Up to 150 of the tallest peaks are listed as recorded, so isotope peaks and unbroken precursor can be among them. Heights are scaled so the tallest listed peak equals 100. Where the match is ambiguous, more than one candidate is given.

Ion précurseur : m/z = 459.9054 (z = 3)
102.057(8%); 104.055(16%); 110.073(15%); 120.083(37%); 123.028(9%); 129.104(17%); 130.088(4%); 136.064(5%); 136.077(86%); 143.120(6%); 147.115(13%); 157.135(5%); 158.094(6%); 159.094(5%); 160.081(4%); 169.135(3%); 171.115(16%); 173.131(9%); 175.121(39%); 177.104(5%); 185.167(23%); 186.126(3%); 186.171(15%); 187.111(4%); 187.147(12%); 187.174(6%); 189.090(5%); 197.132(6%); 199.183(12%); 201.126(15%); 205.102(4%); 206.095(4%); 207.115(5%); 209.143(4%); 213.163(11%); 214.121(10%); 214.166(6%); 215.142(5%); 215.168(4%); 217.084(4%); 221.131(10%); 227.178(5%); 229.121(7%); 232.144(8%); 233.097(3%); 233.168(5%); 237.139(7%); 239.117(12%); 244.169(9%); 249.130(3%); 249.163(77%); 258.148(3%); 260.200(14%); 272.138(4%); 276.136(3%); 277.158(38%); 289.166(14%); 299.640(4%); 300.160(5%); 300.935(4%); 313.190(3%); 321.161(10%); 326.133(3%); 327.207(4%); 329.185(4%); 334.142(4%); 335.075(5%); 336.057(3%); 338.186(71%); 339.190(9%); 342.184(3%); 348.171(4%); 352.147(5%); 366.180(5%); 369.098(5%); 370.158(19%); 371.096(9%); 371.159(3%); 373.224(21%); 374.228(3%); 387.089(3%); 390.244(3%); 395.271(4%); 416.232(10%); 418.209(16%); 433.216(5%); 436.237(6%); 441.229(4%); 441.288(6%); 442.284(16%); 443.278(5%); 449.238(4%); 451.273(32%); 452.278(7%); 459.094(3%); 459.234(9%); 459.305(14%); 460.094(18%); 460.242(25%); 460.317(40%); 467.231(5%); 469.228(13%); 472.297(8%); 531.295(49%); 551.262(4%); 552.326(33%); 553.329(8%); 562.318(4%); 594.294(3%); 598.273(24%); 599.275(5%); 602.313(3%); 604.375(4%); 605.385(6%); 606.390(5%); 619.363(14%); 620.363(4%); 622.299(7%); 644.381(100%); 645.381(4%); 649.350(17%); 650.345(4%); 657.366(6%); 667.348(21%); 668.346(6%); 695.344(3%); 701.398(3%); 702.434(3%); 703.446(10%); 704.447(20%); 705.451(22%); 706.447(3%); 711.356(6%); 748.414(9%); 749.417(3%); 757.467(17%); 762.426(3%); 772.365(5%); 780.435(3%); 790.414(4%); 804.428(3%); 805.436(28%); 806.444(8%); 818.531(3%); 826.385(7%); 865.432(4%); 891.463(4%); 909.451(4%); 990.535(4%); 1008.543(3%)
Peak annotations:
102.06 imm E
104.06 imm M
110.07 imm H
136.08 imm Y
158.09 y1-NH3
175.12 y1
205.10 a2
233.10 b2
299.64 b5 2+
321.16 y2-NH3
338.19 y2
339.19 y2 iso1
348.17 internal HVE-H2O
352.15 b3-H2O
366.18 internal HVE
370.16 b3
371.16 b3 iso1
441.23 a4
451.27 y3
452.28 y3 iso1
467.23 internal THVE
469.23 b4
552.33 y4
553.33 y4 iso1
598.27 b5
599.28 b5 iso1
667.35 y5
668.35 y5 iso1
711.36 b6
762.43 y6-H2O
780.44 y6
826.39 b7
891.46 y7-H2O
990.54 y8-H2O
1008.54 y8
Best candidate: MTHVELDTIYR [99%]
Theoretical neutral mass: 1376.6758 Da | Explained intensity: 30% | Backbone bonds with an ion: 9 of 10 | Source protein: ATP-dependent RecD2 DNA helicase (recD2, A0ABP2AYV2) | Order taken from the database: M1-T2
Probable second peptide in the scan: YLILENR/2 at m/z 460.77, with b2 277.16, y2 289.17, b3 390.24, y3 418.21, y4 531.30, y5 644.38, y6 757.47

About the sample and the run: Conditions of this sample: material: bacterial cells; medium: meat simulation medium; time: exponential growth phase. Digest: trypsin. The mass spectrometer used was Q Exactive HF-X, with HCD as the fragmentation method.